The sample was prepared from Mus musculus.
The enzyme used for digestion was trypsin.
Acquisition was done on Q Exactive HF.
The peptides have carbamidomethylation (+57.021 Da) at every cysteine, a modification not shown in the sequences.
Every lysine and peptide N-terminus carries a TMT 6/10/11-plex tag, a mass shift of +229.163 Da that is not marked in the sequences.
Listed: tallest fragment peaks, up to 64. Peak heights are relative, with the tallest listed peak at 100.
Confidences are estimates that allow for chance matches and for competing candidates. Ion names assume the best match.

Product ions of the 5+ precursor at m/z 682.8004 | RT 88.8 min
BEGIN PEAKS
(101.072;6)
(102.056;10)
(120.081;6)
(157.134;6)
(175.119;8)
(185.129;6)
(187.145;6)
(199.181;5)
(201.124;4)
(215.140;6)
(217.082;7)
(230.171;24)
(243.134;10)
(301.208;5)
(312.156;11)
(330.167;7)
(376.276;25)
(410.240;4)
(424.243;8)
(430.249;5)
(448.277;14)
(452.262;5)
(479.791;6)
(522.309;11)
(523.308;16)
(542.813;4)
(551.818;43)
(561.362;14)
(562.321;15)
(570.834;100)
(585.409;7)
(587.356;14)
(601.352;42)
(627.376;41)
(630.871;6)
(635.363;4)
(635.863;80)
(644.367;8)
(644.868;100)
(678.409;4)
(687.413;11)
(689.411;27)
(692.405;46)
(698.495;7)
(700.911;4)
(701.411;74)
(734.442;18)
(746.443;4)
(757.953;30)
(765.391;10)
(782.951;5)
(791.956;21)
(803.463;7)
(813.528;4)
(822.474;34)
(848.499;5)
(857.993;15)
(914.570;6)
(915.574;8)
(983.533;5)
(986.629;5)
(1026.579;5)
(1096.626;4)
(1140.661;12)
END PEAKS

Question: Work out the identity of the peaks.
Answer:
* 102.056 = imm E
* 157.134 = AL-CO internal
* 185.129 = AL internal
* 187.145 = TI-CO internal
* 201.124 = SL internal
* 215.140 = TI internal
* 217.082 = DT internal
* 230.171 = cleaved tag
* 243.134 = LE internal
* 312.156 = LDT-H2O internal
* 330.167 = LDT internal
* 376.276 = y1
* 452.262 = PPTR internal
* 479.791 = b5++
* 522.309 = y7++
* 523.308 = b6++
* 542.813 = b7-H2O++
* 551.818 = b7++
* 562.321 = y8-NH3++
* 570.834 = y8++
* 601.352 = b8++
* 627.376 = y9++
* 635.863 = b9-H2O++
* 644.868 = b9++
* 689.411 = y4
* 692.405 = b10-H2O++
* 701.411 = b10++
* 734.442 = y11++
* 757.953 = b11++
* 782.951 = y12-H2O++
* 791.956 = y12++
* 822.474 = b12++
* 848.499 = y13++
* 857.993 = b13++
* 1026.579 = y7-NH3
* 1096.626 = y18-NH3++
* 1140.661 = y8

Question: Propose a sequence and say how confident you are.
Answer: KEGNASGVSLLEALDTILPPTRPTDK (99%)